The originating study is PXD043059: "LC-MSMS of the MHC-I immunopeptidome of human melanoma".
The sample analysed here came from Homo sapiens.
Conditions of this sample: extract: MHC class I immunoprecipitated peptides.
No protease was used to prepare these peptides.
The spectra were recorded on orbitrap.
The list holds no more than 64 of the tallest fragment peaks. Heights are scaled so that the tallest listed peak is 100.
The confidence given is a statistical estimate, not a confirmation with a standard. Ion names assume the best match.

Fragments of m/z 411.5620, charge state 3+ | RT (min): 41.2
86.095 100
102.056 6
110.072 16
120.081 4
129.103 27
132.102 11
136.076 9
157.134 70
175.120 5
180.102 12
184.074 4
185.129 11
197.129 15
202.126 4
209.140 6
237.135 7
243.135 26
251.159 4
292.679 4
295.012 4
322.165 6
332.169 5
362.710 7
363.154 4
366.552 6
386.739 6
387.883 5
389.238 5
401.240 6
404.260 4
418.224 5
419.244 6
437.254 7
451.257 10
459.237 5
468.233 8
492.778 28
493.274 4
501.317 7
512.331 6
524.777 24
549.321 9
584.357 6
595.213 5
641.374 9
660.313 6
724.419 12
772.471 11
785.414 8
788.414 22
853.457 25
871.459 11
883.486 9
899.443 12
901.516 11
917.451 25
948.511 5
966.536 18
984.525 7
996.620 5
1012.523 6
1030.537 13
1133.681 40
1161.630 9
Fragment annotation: 132.102 y1, 389.238 y3, 772.471 y6, 386.739 y6 2+, 901.516 y7, 451.257 y7 2+, 524.777 y8 2+, 1161.630 y9, 387.883 y9 3+, 185.129 b2, 332.169 b3, 243.135 y2-H2O, 1030.537 y8-H2O, 492.778 y8-CH4SO 2+, 157.134 a2, 512.331 int QRVK, 86.095 imm. L/I, 102.056 imm. E
Proposed peptide: ALM(ox)EQRVKEL
Assignment confidence: almost certain, 99%
Runners-up: nothing close
Modifications: oxidation on M3; Formula: C52H93N15O17S; Bond coverage: 6 of 9; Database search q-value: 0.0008; Measured neutral mass: 1231.664 Da; Stretches of unproven order: Q5-V7, K8-E9